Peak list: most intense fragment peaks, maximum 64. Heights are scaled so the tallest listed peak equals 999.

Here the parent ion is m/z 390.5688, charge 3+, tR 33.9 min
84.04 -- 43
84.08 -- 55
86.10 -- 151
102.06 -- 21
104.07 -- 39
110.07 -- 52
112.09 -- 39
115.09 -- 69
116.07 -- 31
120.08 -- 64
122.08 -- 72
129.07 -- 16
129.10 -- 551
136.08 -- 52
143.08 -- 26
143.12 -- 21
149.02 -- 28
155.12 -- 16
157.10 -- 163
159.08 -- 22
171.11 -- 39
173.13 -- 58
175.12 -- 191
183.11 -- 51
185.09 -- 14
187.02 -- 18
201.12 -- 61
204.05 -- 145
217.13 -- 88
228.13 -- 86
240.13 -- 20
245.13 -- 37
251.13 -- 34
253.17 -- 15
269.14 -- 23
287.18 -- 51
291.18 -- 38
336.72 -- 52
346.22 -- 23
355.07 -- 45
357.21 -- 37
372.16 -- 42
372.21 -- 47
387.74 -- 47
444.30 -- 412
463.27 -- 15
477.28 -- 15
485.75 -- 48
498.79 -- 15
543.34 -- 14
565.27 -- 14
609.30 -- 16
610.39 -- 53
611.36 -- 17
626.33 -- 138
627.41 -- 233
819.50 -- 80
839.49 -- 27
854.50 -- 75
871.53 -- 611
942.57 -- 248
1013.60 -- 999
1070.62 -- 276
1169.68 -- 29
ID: GVAAPFPKARR (99%)
Formula: C53H88N18O12
Share of listed intensity explained: 62%
Bonds covered: 7 of 10
Precursor neutral mass: 1168.685 Da
Residues whose order the peaks leave open: G1-V2, P7-A9
Annotated peaks: 175.12 -> y1, 627.41 -> y5, 387.74 -> y6^2, 871.53 -> y7, 942.57 -> y8, 1013.60 -> y9, 157.10 -> b2, 228.13 -> b3, 839.49 -> b9, 610.39 -> y5-NH3, 854.50 -> y7-NH3, 463.27 -> y8-NH3^2, 498.79 -> y9-NH3^2, 129.10 -> a2, 115.09 -> internal-AA-CO, 143.08 -> internal-AA, 143.12 -> internal-VA-CO, 171.11 -> internal-VA, 217.13 -> internal-PF-CO, 240.13 -> internal-AAP, 245.13 -> internal-PF, 84.08 -> imm K-NH3, 112.09 -> imm R-NH3, 120.08 -> imm F

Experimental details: This one is from Homo sapiens. Sample conditions: extract: MHC class I immunoprecipitated peptides. Protease treatment was omitted before the peptides were measured. Data were collected on orbitrap.